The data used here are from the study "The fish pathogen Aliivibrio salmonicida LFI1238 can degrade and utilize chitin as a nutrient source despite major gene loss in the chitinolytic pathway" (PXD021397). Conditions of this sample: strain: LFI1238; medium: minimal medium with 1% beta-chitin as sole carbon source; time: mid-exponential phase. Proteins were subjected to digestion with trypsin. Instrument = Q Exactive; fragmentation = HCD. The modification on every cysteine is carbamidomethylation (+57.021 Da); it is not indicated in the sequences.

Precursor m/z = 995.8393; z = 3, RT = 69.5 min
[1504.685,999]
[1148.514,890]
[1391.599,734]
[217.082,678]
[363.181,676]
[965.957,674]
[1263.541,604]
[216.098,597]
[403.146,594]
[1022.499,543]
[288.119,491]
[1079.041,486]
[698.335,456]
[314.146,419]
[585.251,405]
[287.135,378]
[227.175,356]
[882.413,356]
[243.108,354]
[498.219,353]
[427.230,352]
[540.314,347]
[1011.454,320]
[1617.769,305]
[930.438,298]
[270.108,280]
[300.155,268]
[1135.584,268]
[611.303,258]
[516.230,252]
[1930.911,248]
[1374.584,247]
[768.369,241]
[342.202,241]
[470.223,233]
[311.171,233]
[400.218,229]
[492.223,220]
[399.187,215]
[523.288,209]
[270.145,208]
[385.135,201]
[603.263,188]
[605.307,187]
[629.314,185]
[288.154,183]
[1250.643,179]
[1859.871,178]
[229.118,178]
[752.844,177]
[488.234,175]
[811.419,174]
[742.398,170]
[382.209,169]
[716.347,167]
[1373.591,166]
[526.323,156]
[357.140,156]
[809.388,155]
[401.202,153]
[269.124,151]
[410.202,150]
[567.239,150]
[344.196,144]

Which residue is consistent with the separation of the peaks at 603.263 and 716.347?
It works out to 113.084, which fits leucine or isoleucine (L/I) (residue mass 113.084).

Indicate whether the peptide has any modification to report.
No, nothing to report.

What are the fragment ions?
y3 +GMR	363.18
y4 +E	492.22
y5 +L	605.31
y6 +Y	768.37
y7 +N	882.41
y8 +E	1011.45
y9 +H	1148.51
y10 +D	1263.54
y11 +Q	1391.60
y12 +I	1504.69
y12++	752.84
y13 +I	1617.77
y13++	809.39
y15 +NQ	1859.87
y15++	930.44
y16 +A	1930.91
y16++	965.96
y17++ +I	1022.50
y18++ +L	1079.04
y19++ +L	1135.58
b3 +SIS	288.15
b5 +EA	488.23
b6 +D	603.26
b7 +L	716.35
y11-H2O	1373.59
y11-NH3	1374.58
b3-H2O	270.15
b4-H2O	399.19
b5-H2O	470.22
b6-H2O	585.25
b7-H2O	698.34
b8-H2O	811.42
internal SE	217.08
internal LL	227.18
internal DL	229.12
internal NQ	243.11
internal SEA-H2O	270.11
internal SEA	288.12
internal ADL	300.16
internal ANQ	314.15
internal DLL	342.20
internal ISEA	401.20
internal SEAD	403.15
internal IANQ	427.23

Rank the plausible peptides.
SISEADLLLIANQIIQDHENYLEGMR
Estimated probability: 99%
Runners-up: -

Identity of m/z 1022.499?
What appears at m/z 1022.499 is y17++, namely the last 17 residues (IANQIIQDHENYLEGMR), charge 2+.

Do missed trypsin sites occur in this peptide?
No missed sites.